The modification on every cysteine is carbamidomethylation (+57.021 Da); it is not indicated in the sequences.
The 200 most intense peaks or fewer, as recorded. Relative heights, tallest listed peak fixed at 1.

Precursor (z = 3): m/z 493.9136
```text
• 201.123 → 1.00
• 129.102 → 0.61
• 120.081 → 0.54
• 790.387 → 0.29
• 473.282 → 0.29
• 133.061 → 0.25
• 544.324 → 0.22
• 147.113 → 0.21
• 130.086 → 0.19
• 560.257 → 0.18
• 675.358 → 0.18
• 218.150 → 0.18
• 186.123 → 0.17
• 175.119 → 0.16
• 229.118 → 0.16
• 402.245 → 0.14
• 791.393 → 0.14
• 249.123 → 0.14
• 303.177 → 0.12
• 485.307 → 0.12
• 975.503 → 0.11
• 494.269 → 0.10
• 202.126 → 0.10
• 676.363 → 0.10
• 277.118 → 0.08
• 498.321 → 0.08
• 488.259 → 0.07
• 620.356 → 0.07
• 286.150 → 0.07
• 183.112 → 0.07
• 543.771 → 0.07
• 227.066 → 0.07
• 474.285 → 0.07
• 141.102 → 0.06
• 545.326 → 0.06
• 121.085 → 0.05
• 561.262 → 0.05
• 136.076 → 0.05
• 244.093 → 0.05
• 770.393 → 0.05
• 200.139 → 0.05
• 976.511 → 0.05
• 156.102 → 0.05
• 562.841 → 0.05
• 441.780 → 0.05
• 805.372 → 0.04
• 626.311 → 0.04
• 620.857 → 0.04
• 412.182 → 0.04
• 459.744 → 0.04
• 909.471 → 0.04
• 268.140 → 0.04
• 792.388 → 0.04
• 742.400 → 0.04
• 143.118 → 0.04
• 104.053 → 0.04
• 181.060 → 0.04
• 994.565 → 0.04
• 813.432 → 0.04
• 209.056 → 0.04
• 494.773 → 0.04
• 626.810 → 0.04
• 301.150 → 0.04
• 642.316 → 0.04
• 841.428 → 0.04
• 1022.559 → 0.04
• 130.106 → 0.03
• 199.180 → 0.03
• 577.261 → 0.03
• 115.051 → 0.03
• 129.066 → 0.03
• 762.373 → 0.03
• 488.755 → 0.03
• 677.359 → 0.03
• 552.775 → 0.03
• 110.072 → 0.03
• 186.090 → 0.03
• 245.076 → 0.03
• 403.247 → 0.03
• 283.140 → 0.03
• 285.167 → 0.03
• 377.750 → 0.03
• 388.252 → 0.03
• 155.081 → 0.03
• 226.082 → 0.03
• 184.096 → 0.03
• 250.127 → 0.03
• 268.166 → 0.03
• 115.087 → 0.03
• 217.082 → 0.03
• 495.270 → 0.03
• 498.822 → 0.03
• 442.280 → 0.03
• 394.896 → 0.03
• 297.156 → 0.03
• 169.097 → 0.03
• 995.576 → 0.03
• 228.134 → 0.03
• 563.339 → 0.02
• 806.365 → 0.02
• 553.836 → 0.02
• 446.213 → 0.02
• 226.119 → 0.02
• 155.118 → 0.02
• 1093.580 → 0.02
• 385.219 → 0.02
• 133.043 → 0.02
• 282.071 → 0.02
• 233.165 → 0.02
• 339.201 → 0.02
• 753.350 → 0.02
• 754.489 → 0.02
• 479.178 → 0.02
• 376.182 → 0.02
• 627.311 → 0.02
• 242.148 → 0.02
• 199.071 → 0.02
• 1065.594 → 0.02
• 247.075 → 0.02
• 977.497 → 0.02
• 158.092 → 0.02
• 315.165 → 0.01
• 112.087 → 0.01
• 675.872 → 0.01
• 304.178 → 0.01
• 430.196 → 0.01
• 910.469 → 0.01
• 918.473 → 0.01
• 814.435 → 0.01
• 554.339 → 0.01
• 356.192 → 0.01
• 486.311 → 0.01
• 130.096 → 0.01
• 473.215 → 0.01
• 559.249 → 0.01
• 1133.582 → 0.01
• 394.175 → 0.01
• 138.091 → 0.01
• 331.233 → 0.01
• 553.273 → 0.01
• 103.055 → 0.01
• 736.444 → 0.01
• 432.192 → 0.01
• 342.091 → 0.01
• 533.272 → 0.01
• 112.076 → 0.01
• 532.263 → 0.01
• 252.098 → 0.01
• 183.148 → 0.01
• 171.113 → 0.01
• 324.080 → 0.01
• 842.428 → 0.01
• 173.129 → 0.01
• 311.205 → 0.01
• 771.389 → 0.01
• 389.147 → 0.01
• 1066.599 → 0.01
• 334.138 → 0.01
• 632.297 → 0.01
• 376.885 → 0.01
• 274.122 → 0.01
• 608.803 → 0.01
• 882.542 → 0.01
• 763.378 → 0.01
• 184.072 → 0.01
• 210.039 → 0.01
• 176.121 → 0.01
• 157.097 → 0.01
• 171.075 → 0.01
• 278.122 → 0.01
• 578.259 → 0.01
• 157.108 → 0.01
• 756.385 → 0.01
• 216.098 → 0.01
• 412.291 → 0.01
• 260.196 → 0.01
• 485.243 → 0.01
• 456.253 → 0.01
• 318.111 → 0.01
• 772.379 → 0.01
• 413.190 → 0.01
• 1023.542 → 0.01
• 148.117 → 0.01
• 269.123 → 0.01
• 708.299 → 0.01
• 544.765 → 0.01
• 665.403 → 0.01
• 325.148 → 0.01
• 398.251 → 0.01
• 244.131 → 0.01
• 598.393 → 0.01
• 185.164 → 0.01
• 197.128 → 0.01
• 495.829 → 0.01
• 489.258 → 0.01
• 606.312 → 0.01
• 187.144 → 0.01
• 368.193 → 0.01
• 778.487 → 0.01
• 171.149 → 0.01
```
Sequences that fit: {"DLFEGKDMAAVQR": 0.99}
Monoisotopic mass: 1478.7188 Da
Precursor mass error: +0.1 ppm
Explained intensity: 52%
Backbone bonds with an ion: 11 of 12
Protein match: Transgelin (TAGLN, Q01995)
Residues: 116-128
Residues the ladder does not order: D1-L2
Assignments:
104.05  imm M
112.09  imm R-NH3
120.08  imm F
121.09  imm F isotope
143.12  AV-CO internal
157.11  y1-H2O
158.09  y1-NH3
171.11  AV internal
175.12  y1
176.12  y1 isotope
186.12  GK internal
200.14  VQ-CO internal
201.12  a2
202.13  a2 isotope
228.13  VQ internal
229.12  b2
242.15  AAV internal
244.13  KD internal
247.08  DM internal
249.12  FE-CO internal
250.13  FE-CO internal isotope
274.12  MAA internal
277.12  FE internal
278.12  FE internal isotope
285.17  y2-H2O
286.15  y2-NH3
297.16  EGK-H2O internal
301.15  GKD internal
303.18  y2
304.18  y2 isotope
315.17  EGK internal
318.11  DMA internal
334.14  FEG internal
376.18  b3
385.22  y3-NH3
389.15  DMAA internal
402.25  y3
403.25  y3 isotope
432.19  GKDM internal
456.25  y4-NH3
459.74  y8^2+
473.28  y4
474.29  y4 isotope
488.26  y9^2+
543.77  y10-H2O^2+
544.32  y5
545.33  y5 isotope
552.78  y10^2+
553.27  y10^2+ isotope
626.31  y11^2+
626.81  y11^2+ isotope
627.31  y11^2+ 2nd isotope
675.36  y6
676.36  y6 isotope
772.38  y7-H2O
790.39  y7
791.39  y7 isotope
805.37  b7
918.47  y8
975.50  y9
976.51  y9 isotope

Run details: This sample is of Homo sapiens origin. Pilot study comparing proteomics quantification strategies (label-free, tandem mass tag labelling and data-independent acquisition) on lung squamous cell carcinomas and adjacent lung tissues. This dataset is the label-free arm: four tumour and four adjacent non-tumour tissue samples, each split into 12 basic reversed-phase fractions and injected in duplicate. The sample: material: lung tissue; clinical group: lung squamous cell carcinoma tumor; method: label-free LC-MS/MS, Q Exactive, basic reversed-phase fractionation; fraction: bRPLC fraction 09. The peptide ions were fragmented by HCD.